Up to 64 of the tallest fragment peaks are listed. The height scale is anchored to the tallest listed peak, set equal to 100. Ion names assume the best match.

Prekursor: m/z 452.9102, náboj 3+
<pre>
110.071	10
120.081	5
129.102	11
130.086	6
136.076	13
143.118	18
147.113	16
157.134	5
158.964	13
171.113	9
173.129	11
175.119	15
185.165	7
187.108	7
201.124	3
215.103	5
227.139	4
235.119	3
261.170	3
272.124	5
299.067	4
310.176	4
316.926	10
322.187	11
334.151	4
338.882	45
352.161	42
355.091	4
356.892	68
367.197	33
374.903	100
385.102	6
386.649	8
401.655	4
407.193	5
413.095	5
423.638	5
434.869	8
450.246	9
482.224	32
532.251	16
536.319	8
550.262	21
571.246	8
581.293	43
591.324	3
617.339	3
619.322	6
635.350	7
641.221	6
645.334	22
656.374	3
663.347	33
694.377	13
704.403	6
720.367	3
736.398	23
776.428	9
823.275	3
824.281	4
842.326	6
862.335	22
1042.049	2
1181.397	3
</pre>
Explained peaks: 581.293: y5, 352.161: b3, 367.197: y3, 663.347: b6, 482.224: y4, 645.334: b6-H2O, 550.262: b5, 147.113: y1, 532.251: b5-H2O, 136.076: immonium Y, 694.377: y6, 129.102: y1-H2O, 110.071: immonium H, 776.428: b7, 635.350: a6, 187.108: a2, 130.086: y1-NH3, 215.103: b2, 272.124: internal-VDG, 310.176: y2, 334.151: b3-H2O
Possible identities: {"DVHPTIIVDGYK": 0.99}
Modifications: none
Formula: C62H97N15O19
Precursor mass error: +0.2 ppm
Intensity explained: 41%
Bonds covered: 9 of 11
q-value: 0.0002
Protein match: Thermosome subunit (ths, A0A2K5AQY0)
Position in protein: 118-129
Protein's organism: Candidatus Nitrosocaldus

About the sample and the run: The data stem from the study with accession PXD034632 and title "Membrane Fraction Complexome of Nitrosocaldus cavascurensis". The specimen is from Candidatus Nitrosocaldus cavascurensis. Conditions of this sample: material: cell membrane fraction; medium: freshwater medium with 1 mM ammonium chloride and 1 mM pyruvate; setting: bioreactor batch culture at 68 °C, pH 7.0; extract: n-dodecyl-beta-D-maltoside solubilized membrane proteins, blue-native PAGE gel bands. The proteins were cleaved with trypsin. The measurements were made on Q Exactive HF. Note that fragments of known charge are reported as if singly charged.